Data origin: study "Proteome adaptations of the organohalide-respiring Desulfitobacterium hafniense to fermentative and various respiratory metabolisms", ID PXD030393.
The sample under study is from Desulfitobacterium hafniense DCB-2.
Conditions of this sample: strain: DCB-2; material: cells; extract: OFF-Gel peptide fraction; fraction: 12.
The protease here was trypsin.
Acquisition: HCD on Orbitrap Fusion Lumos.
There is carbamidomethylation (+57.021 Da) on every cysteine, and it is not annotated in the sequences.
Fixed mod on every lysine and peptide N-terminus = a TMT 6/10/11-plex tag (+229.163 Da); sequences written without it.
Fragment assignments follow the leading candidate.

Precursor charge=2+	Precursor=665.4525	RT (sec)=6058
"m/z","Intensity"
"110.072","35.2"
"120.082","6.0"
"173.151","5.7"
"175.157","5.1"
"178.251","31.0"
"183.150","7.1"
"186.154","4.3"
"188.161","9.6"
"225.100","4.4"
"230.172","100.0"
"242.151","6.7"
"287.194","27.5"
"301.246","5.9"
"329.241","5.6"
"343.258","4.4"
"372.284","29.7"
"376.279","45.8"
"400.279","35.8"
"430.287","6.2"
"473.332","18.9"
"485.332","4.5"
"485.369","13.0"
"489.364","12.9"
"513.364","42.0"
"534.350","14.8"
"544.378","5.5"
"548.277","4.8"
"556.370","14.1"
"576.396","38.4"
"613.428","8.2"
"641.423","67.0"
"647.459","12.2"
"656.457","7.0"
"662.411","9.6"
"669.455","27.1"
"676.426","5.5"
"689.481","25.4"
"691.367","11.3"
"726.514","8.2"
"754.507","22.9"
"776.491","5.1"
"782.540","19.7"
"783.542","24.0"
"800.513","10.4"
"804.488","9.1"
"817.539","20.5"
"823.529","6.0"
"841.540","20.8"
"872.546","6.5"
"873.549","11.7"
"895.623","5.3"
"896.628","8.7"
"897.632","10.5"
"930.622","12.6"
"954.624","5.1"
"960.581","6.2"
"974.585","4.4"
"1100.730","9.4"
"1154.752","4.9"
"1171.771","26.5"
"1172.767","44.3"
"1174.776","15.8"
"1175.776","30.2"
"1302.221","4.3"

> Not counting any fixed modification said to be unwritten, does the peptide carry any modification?
No, nothing to report.

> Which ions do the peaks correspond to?
230.172	tag ion
242.151	IQ internal
287.194	b1
372.284	a2
376.279	y1
400.279	b2
485.369	a3
489.364	y2
513.364	b3
576.396	y3
613.428	a4
641.423	b4
689.481	y4
726.514	a5
754.507	b5
800.513	y5-17
817.539	y5
823.529	b6-18
841.540	b6
930.622	y6
954.624	b7

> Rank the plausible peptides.
GLIQISLK
Confidence: 99%
Lower-ranked matches: none
Apparently also in the isolation window: VVGALLLHSPIQGTK [z=3] - b3 485.332, y3 534.350, b4 556.370, y4 662.411, b5 669.455, b6 782.540, y6 872.546, b7 895.623